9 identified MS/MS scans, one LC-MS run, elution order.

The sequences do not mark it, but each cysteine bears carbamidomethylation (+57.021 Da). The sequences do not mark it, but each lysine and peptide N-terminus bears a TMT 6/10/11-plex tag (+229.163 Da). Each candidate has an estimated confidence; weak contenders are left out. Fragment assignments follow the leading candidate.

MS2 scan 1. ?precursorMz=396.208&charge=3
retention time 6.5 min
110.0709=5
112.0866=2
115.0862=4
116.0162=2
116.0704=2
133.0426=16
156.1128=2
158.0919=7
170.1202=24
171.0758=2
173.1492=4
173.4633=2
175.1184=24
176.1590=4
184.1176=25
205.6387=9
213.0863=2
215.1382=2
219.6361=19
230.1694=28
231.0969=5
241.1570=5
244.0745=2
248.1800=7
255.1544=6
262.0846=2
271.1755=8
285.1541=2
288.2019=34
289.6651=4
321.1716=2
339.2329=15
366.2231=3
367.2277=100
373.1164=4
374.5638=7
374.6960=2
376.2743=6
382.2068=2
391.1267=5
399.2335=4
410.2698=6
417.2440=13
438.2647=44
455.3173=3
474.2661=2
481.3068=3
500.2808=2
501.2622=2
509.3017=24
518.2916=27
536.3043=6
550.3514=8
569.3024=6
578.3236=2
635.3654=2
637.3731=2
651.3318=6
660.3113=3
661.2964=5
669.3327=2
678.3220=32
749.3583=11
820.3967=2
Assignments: y_1 +R at 175.1184, y_2 +I at 288.2019, y_3 +E at 417.2440, y_4 +T at 518.2916, y_5 +C at 678.3220, y_6 +A at 749.3583, y_7 +A at 820.3967, b_1 +H at 367.2277, b_1^2 at 184.1176, b_2 +A at 438.2647, b_2^2 at 219.6361, b_3 +A at 509.3017, b_3^2 at 255.1544, b_4 +C at 669.3327, y_1-NH3 at 158.0919, y_2-NH3 at 271.1755, y_3-H2O at 399.2335, y_4-H2O at 500.2808, y_4-NH3 at 501.2622, y_5-H2O at 660.3113, y_5-NH3 at 661.2964, a_1 at 339.2329, a_2 at 410.2698, a_3 at 481.3068, int. TE-H2O at 213.0863, int. TE at 231.0969, int. CT-H2O at 244.0745, int. CT at 262.0846, int. CTE-H2O at 373.1164, int. CTE at 391.1267, Imm-H at 110.0709, Imm-R-NH3 at 112.0866, Imm-C(cam) at 133.0426, cleaved tag at 230.1694
Best candidate: HAACTEIR (prob. 0.90)

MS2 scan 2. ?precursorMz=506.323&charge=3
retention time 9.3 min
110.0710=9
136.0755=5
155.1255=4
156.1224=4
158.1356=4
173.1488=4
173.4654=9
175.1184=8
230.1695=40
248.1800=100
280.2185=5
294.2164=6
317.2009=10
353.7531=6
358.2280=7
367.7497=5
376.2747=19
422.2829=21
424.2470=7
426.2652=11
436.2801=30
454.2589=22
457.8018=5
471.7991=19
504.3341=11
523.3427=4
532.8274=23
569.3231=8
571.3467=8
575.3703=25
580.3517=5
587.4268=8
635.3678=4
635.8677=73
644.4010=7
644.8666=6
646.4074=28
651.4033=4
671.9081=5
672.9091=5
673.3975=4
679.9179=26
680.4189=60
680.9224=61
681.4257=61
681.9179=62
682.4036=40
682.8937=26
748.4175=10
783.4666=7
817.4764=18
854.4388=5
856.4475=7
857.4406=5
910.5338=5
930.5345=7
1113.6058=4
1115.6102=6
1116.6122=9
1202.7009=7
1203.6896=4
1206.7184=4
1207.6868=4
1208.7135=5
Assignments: y_1 +K at 376.2747, y_2 +Q at 504.3341, y_3 +A at 575.3703, y_4 +A at 646.4074, y_5 +H at 783.4666, y_6 +F at 930.5345, b_1 +K at 587.4268, b_1^2 at 294.2164, b_2^2 +F at 367.7497, b_3^2 +H at 436.2801, b_4^2 +A at 471.7991, b_6^2 +AQ at 571.3467, Imm-H at 110.0710, cleaved tag at 230.1695
Best candidate: KFHAAQK (prob. 0.99)

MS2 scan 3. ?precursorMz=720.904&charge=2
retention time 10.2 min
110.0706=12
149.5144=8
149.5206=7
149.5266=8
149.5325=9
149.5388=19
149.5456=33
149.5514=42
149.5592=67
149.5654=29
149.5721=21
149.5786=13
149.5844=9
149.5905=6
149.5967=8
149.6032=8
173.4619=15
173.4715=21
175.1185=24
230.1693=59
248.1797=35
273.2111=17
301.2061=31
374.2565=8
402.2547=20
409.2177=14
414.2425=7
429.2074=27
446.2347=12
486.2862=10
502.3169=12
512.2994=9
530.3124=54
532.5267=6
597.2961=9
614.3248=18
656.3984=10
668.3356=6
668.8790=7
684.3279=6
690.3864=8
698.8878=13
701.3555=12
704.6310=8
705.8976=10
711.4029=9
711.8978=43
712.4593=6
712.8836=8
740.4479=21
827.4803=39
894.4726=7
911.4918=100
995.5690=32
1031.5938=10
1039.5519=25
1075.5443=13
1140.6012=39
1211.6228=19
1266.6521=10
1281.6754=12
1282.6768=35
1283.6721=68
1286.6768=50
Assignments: y_1 +R at 175.1185, y_4 +PSS at 446.2347, y_6 +PA at 614.3248, y_7 +S at 701.3555, y_9 +PI at 911.4918, y_10 +Q at 1039.5519, y_11 +T at 1140.6012, b_1 +A at 301.2061, b_2 +T at 402.2547, b_3 +Q at 530.3124, b_5 +PI at 740.4479, b_6 +S at 827.4803, b_8 +PA at 995.5690, y_4-NH3 at 429.2074, y_6-NH3 at 597.2961, y_7-NH3 at 684.3279, y_9-NH3 at 894.4726, b_3-H2O at 512.2994, a_1 at 273.2111, a_2 at 374.2565, a_3 at 502.3169, prec-H2O^2 at 711.8978, cleaved tag at 230.1693
Best candidate: ATQPISPAPSSR (prob. 0.99)

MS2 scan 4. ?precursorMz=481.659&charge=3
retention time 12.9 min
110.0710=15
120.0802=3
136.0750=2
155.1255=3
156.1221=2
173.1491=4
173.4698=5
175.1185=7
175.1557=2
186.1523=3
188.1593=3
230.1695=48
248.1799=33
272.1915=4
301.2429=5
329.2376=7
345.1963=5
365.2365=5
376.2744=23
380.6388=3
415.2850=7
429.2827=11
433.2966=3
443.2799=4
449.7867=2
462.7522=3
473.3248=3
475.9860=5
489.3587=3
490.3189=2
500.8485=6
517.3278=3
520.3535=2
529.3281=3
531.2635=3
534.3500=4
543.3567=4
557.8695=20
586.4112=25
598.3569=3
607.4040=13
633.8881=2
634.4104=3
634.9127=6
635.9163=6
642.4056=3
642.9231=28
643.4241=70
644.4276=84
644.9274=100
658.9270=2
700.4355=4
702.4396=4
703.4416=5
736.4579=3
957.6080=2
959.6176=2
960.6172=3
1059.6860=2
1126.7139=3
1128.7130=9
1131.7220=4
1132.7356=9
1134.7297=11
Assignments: y_1 +K at 376.2744, y_2 +L at 489.3587, y_3 +P at 586.4112, y_5^2 +GK at 500.8485, y_6^2 +N at 557.8695, b_1 +V at 329.2376, b_2 +N at 443.2799, b_4^2 +GK at 429.2827, b_6^2 +PL at 534.3500, a_1 at 301.2429, a_2 at 415.2850, prec-NH3^3 at 475.9860, cleaved tag at 230.1695
Best candidate: VNGKPLK (prob. 0.98)

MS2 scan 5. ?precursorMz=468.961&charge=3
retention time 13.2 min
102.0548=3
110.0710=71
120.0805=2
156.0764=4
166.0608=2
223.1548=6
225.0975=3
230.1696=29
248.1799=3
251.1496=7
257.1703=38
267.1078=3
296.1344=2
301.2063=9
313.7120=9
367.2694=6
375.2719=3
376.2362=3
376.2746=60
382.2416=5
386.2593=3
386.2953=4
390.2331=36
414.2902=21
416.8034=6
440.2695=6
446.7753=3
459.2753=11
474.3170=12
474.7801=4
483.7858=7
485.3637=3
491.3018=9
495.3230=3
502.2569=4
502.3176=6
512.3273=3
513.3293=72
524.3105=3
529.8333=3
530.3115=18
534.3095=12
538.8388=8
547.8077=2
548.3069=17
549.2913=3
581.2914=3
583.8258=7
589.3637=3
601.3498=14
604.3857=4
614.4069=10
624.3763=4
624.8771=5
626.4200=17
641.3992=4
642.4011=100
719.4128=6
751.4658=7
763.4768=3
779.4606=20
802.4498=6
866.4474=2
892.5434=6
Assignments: y_1 +K at 376.2746, y_2 +H at 513.3293, y_2^2 at 257.1703, y_3 +L at 626.4200, y_3^2 at 313.7120, y_4 +H at 763.4768, y_4^2 at 382.2416, b_1 +A at 301.2063, b_2 +I at 414.2902, b_4 +VE at 642.4011, b_5 +H at 779.4606, b_5^2 at 390.2331, b_6 +L at 892.5434, b_6^2 at 446.7753, y_2-H2O at 495.3230, a_2 at 386.2953, a_3 at 485.3637, a_4 at 614.4069, a_5 at 751.4658, int. HL-CO at 223.1548, int. HL at 251.1496, int. EH at 267.1078, Imm-E at 102.0548, Imm-H at 110.0710, cleaved tag at 230.1696
Best candidate: AIVEHLHK (prob. 0.99)

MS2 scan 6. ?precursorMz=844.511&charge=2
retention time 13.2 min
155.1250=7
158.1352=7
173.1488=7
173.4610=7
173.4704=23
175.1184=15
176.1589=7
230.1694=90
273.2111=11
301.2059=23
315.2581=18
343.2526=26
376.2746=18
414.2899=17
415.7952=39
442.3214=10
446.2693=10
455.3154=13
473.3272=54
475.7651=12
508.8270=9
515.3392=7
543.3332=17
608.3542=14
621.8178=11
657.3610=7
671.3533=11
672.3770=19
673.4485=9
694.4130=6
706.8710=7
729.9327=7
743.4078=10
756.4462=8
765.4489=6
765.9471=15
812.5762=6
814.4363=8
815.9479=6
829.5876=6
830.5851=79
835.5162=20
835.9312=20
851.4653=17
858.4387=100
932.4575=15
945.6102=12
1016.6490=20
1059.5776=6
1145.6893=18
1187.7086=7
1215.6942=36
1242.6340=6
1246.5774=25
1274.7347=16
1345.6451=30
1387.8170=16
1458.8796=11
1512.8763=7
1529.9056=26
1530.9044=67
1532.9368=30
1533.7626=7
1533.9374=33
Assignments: y_1 +K at 376.2746, y_2 +P at 473.3272, y_3 +K at 830.5851, y_4 +D at 945.6102, y_5 +A at 1016.6490, y_5^2 at 508.8270, y_6 +E at 1145.6893, y_7 +E at 1274.7347, y_8 +L at 1387.8170, y_8^2 at 694.4130, b_1 +A at 301.2059, b_2 +L at 414.2899, b_3 +E at 543.3332, b_4 +E at 672.3770, b_5 +A at 743.4078, b_6 +D at 858.4387, b_7 +K at 1215.6942, b_7^2 at 608.3542, y_2-H2O at 455.3154, y_3-H2O at 812.5762, a_1 at 273.2111, a_3 at 515.3392, a_7 at 1187.7086, cleaved tag at 230.1694
Best candidate: ALEEADKPK (prob. 0.99)

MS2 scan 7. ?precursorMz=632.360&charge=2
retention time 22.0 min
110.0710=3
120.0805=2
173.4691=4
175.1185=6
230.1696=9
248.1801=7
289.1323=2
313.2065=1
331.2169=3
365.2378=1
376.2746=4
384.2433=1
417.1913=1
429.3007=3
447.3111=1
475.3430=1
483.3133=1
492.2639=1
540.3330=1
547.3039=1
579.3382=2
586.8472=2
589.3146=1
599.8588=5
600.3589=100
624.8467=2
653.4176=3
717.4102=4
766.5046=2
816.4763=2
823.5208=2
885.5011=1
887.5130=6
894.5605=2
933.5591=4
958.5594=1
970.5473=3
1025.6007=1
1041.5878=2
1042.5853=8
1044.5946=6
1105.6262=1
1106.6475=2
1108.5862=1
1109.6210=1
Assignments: y_1 +R at 175.1185, y_8 at 816.4763, b_3 +M[Oxidation]AV at 547.3039, b_5 +GL at 717.4102, b_7 +IG at 887.5130, b_8 +A at 958.5594, y_2-NH3 at 289.1323, y_4-NH3 at 417.1913, b_2-CH4SO at 384.2433, b_3-CH4SO at 483.3133, b_4-CH4SO at 540.3330, b_5-CH4SO at 653.4176, b_7-CH4SO at 823.5208, b_8-CH4SO at 894.5605, b_9-CH4SO at 1025.6007, prec-CH4SO^2 at 600.3589, cleaved tag at 230.1696
Best candidate: M[Oxidation]AVGLIGAMR (prob. 0.90)

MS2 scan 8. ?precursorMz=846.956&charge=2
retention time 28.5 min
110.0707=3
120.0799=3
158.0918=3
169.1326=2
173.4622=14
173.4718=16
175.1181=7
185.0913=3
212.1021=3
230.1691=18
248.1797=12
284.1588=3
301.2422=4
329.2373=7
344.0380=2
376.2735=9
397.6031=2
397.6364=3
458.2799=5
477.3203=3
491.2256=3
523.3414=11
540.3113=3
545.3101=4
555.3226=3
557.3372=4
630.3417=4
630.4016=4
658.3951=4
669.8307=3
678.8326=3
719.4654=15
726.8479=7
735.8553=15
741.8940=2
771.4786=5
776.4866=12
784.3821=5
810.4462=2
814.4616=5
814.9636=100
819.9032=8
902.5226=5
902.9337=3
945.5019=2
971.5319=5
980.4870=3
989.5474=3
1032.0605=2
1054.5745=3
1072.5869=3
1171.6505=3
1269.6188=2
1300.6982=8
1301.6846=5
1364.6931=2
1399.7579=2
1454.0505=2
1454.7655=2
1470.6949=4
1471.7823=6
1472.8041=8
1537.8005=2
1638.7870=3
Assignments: y_1 +R at 175.1181, y_5 at 557.3372, y_12 at 1364.6931, b_1 +V at 329.2373, b_2 +E at 458.2799, b_3 +S at 545.3101, b_4 +I at 658.3951, b_5 +L at 771.4786, b_6 +M at 902.5226, b_7 +S at 989.5474, y_1-NH3 at 158.0918, y_5-NH3 at 540.3113, y_11-CH4SO at 1171.6505, b_7-H2O at 971.5319, b_8-CH4SO at 1072.5869, a_1 at 301.2422, a_4 at 630.4016, prec-CH4SO^2 at 814.9636, cleaved tag at 230.1691
Best candidate: VESILMSM[Oxidation]PLTAR (prob. 0.90)

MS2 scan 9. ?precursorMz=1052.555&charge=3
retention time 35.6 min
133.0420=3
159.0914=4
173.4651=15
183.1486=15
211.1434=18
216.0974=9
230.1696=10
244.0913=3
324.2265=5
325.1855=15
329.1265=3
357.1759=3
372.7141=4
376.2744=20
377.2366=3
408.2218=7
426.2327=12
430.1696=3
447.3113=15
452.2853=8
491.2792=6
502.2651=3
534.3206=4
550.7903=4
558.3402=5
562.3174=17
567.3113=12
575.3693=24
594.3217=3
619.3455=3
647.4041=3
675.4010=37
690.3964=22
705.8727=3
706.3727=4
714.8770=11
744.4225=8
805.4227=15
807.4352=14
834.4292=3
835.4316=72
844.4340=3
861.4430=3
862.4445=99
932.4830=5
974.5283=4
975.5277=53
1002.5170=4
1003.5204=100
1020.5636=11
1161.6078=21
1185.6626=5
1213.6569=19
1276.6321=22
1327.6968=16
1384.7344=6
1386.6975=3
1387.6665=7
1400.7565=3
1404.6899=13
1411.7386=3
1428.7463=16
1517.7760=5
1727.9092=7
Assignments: y_1 +K at 376.2744, y_2 +A at 447.3113, y_3 +Q at 575.3693, y_4 +D at 690.3964, y_5 +D at 805.4227, y_6 +G at 862.4445, y_7 +L at 975.5277, y_8 +W at 1161.6078, y_9 +D at 1276.6321, y_10 +Q at 1404.6899, y_11 +L at 1517.7760, y_13 +PL at 1727.9092, b_1 +F at 377.2366, b_2 +N at 491.2792, b_3 +A at 562.3174, b_4 +L at 675.4010, b_5 +C at 835.4316, b_6 +P at 932.4830, b_7 +A at 1003.5204, b_9 +PL at 1213.6569, b_10 +N at 1327.6968, b_11 +T at 1428.7463, y_3-NH3 at 558.3402, y_6-H2O at 844.4340, y_10-NH3 at 1387.6665, a_3 at 534.3206, a_4 at 647.4041, a_5 at 807.4352, a_9 at 1185.6626, a_11 at 1400.7565, int. PL-CO at 183.1486, int. PL at 211.1434, int. NT at 216.0974, int. QD at 244.0913, int. PLL at 324.2265, int. PLN at 325.1855, int. CPA at 329.1265, int. LQD at 357.1759, int. PLNT at 426.2327, int. QDW at 430.1696, int. PLLQ at 452.2853, int. PLLQD at 567.3113, int. PAPLNT at 594.3217, Imm-C(cam) at 133.0420, Imm-W at 159.0914, cleaved tag at 230.1696
Best candidate: FNALCPAPLNTPLLQDWLGDDQAK (prob. 0.99)

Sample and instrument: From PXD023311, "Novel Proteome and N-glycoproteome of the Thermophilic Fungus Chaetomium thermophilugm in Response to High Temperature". The material is from Thermochaetoides thermophila. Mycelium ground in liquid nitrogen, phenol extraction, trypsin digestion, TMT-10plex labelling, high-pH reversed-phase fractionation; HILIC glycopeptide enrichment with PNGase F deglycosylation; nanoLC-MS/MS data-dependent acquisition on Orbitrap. Experimental condition: strain: CGMCC 3.17990; material: mycelium; medium: CCM medium; time: 3 days growth; temperature: 30, 50 and 55 °C mixed in one TMT set; fraction: 12. The digesting enzyme was trypsin. Peptides were fragmented with HCD and the spectra were recorded on Q Exactive Plus.